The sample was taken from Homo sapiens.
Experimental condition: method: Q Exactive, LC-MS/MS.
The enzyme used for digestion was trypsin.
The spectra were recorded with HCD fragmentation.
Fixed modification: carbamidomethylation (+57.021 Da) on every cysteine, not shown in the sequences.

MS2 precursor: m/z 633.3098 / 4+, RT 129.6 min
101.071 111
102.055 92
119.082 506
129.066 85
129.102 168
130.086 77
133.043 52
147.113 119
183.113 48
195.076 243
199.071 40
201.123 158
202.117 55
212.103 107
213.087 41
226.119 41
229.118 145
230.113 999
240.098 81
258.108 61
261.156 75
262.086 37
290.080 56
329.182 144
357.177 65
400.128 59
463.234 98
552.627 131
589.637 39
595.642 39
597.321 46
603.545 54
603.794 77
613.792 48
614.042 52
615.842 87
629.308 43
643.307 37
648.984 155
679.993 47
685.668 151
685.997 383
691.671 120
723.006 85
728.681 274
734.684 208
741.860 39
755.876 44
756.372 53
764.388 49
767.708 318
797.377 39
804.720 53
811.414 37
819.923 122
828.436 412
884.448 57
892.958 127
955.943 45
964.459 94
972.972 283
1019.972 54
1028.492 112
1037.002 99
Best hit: TQVEQCEPVNDAVRRAVDAMNK
Conf.: fairly confident, 90%
Modified residues: only the fixed ones
Precursor mass error: +1.5 ppm
Intensity explained: 65%
Peak assignments: 101.071 is Imm-Q, 102.055 is Imm-E, 129.102 is y1-H2O, 130.086 is y1-NH3, 133.043 is Imm-C(cam), 147.113 is y1, 201.123 is internal VE-CO, 202.117 is a2, 212.103 is b2-H2O, 213.087 is b2-NH3, 229.118 is internal VE, 230.113 is b2, 240.098 is internal EQ-H2O, 258.108 is internal EQ, 261.156 is y2, 262.086 is internal CE-CO, 290.080 is internal CE, 329.182 is b3, 357.177 is internal QVE, 463.234 is y4, 552.627 is y15(3+), 595.642 is y16(3+), 615.842 is y11(2+), 648.984 is y17(3+), 691.671 is y18(3+), 734.684 is y19(3+), 767.708 is y20(3+), 819.923 is y15-NH3(2+), 828.436 is y15(2+), 884.448 is y16-NH3(2+), 892.958 is y16(2+), 964.459 is y17-NH3(2+), 972.972 is y17(2+), 1028.492 is y18-NH3(2+), 1037.002 is y18(2+)